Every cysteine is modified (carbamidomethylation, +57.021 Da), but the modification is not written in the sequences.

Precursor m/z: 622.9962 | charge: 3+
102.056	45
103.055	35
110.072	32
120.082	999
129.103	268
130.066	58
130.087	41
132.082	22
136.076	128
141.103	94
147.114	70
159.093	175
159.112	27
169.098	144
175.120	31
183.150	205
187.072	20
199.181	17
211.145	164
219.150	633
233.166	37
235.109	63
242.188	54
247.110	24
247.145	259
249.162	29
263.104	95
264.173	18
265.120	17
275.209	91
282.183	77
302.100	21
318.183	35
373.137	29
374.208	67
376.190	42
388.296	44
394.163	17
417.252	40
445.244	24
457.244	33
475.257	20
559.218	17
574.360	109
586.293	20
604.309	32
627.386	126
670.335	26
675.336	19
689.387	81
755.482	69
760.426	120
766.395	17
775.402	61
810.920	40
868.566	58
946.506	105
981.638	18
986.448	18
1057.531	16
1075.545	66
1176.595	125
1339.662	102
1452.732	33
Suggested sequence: FVAPLYTEWADGEIKK
Est. probability: 99%
Modifications: none; Formula: C89H131N19O25; Theoretical neutral mass: 1865.9564 Da; Mass error: +5.6 ppm; Share of listed intensity explained: 82%; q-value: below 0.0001; Protein's organism: Candida albicans; Precursor neutral mass: 1865.967 Da; Order not fixed by the main ion series: F1-V2, P4-L5, G12-E13
Fragment assignments:
102.056	45 (immonium E)
103.055	35 (?)
110.072	32 (?)
120.082	999 (immonium F)
129.103	268 (y1-H2O)
130.066	58 (?)
130.087	41 (y1-NH3)
132.082	22 (?)
136.076	128 (immonium Y)
141.103	94 (internal AP-CO)
147.114	70 (y1)
159.093	175 (immonium W)
159.112	27 (?)
169.098	144 (internal AP)
175.120	31 (?)
183.150	205 (internal PL-CO)
187.072	20 (internal AD)
199.181	17 (?)
211.145	164 (internal PL)
219.150	633 (a2)
233.166	37 (?)
235.109	63 (?)
242.188	54 (internal IK)
247.110	24 (internal YT-H2O)
247.145	259 (b2)
249.162	29 (?)
263.104	95 (?)
264.173	18 (?)
265.120	17 (internal YT)
275.209	91 (y2)
282.183	77 (internal APL)
302.100	21 (internal DGE)
318.183	35 (b3)
373.137	29 (internal ADGE)
374.208	67 (internal PLY)
376.190	42 (?)
388.296	44 (y3)
394.163	17 (internal YTE)
417.252	40 (?)
445.244	24 (internal APLY)
457.244	33 (?)
475.257	20 (internal PLYT)
559.218	17 (?)
574.360	109 (y5)
586.293	20 (?)
604.309	32 (?)
627.386	126 (?)
670.335	26 (y11 2+)
675.336	19 (?)
689.387	81 (y6)
755.482	69 (?)
760.426	120 (y7)
766.395	17 (y13-H2O 2+)
775.402	61 (y13 2+)
810.920	40 (y14 2+)
868.566	58 (?)
946.506	105 (y8)
981.638	18 (?)
986.448	18 (?)
1057.531	16 (y9-H2O)
1075.545	66 (y9)
1176.595	125 (y10)
1339.662	102 (y11)
1452.732	33 (?)

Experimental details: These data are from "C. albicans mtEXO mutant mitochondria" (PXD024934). The sample was sourced from Candida albicans. Conditions of this sample: material: isolated mitochondria; extract: FASP trypsin digest. Protease: trypsin. Spectra were recorded on LTQ Orbitrap Elite using HCD fragmentation.